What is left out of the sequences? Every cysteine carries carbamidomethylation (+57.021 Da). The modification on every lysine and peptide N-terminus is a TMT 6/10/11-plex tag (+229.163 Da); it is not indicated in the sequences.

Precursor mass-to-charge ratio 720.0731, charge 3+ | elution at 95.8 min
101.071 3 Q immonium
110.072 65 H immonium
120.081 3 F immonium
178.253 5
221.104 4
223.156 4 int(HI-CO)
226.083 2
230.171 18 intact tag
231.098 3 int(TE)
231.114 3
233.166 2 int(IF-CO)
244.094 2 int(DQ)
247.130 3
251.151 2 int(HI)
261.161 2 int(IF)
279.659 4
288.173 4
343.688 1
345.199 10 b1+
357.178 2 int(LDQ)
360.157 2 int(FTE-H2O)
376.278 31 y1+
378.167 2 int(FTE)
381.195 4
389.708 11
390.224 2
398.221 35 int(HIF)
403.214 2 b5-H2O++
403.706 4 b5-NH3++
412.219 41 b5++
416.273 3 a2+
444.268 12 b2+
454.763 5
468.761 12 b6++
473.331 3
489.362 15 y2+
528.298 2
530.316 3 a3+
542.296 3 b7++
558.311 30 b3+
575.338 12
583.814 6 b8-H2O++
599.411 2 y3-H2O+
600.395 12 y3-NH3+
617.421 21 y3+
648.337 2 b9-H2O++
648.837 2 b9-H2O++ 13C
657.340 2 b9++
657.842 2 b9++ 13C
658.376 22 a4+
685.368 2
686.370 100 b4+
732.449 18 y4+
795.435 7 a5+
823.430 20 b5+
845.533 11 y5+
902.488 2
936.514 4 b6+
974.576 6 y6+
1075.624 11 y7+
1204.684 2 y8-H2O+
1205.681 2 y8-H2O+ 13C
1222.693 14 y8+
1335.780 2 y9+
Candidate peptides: {"DVNQHIFTELDQIK": "99%"}
Modifications: only the fixed ones
Formula: C91[13C]8H158N22[15N]2O29
Precursor mass error: +6.4 ppm
Bond coverage: 13 of 13
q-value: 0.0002
Organism: Desulfitobacterium hafniense
Stretches of unproven order: none

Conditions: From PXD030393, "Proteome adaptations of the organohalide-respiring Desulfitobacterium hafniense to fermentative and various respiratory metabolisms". Species sampled: Desulfitobacterium hafniense DCB-2. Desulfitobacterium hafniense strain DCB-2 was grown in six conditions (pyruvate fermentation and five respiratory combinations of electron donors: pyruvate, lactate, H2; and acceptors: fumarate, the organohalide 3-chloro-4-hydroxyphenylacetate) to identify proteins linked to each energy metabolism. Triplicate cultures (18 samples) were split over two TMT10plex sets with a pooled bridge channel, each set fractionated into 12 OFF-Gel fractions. Recorded for this sample: strain: DCB-2; material: cells; extract: OFF-Gel peptide fraction; fraction: 02. The peptides result from digestion with trypsin. Fragment spectra were generated by HCD and measured on Orbitrap Fusion Lumos.